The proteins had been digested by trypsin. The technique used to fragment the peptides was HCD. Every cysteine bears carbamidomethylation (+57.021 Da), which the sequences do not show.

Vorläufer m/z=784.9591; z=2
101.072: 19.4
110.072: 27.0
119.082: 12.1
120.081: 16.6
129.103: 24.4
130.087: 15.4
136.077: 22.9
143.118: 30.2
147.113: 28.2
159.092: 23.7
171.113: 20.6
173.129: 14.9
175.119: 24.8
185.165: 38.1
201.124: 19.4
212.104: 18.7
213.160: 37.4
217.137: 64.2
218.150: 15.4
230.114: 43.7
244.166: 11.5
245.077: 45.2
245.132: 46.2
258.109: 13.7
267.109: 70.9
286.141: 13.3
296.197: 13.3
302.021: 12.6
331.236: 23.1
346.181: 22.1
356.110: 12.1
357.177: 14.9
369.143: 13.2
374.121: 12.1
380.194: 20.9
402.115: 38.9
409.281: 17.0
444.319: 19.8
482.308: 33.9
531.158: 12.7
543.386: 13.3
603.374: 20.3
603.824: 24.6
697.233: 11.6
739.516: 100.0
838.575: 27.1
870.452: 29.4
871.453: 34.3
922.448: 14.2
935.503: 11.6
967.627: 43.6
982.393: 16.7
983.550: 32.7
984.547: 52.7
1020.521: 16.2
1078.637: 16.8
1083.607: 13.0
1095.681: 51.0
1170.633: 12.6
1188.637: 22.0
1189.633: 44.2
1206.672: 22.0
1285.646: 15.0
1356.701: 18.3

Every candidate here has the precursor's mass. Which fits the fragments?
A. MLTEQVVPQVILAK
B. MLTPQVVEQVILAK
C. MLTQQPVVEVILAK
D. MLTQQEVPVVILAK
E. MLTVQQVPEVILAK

The answer is D, MLTQQEVPVVILAK. Matches (b and y ions) = 7 for A, 7 for B, 9 for C, 11 for D and 7 for E.

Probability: 0.99
Peaks accounted for: 147.11 y1 | 218.15 y2 | 331.24 y3 | 444.32 y4 | 543.39 y5 | 739.52 y7 | 838.58 y8 | 967.63 y9 | 1095.68 y10 | 245.13 b2 | 346.18 b3 | 129.10 y1-H2O | 130.09 y1-NH3 | 201.12 y2-NH3 | 1078.64 y10-NH3 | 603.37 y11-H2O++ | 217.14 a2 | 296.20 int(VPV) | 357.18 int(QEV) | 409.28 int(PVVI) | 101.07 imm(Q)